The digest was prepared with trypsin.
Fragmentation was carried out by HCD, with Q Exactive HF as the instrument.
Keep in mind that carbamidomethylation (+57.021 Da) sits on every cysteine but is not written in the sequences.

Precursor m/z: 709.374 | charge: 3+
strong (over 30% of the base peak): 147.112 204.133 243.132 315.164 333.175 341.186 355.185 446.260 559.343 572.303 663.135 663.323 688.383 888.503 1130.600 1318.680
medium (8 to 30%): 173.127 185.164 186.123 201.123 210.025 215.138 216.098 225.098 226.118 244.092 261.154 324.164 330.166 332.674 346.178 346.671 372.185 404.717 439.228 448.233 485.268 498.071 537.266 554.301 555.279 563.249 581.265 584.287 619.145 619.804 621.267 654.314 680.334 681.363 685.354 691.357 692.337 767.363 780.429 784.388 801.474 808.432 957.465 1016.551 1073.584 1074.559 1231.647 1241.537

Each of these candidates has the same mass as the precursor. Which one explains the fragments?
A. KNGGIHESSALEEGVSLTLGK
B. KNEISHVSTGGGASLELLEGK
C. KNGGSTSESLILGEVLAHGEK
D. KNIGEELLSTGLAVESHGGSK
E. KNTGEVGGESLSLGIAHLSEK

Choice B, KNEISHVSTGGGASLELLEGK.

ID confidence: firm
Fragment ions: 147.11 y1, 173.13 IS-CO internal, 186.12 y2-H2O, 201.12 IS internal, 204.13 y2, 215.14 EI-CO internal, 216.10 TGG internal, 225.10 SH internal, 226.12 b2-NH3, 243.13 EI internal, 244.09 NE internal, 315.16 y3-H2O, 324.16 SHV internal, 330.17 EIS internal, 333.18 y3, 346.18 b6-H2O++, 346.67 b6-NH3++, 355.19 b6++, 372.19 b3, 404.72 b7++, 439.23 b8-H2O++, 446.26 y4, 448.23 b8++, 485.27 b4, 555.28 b5-NH3, 559.34 y5, 572.30 b5, 584.29 b12++, 619.80 b13++, 654.31 b14-H2O++, 663.32 b14++, 688.38 y6, 691.36 b6-H2O, 692.34 b6-NH3, 780.43 a7, 784.39 b16++, 801.47 y7, 808.43 b7, 888.50 y8, 1016.55 y10, 1073.58 y11, 1130.60 y12, 1231.65 y13, 1318.68 y14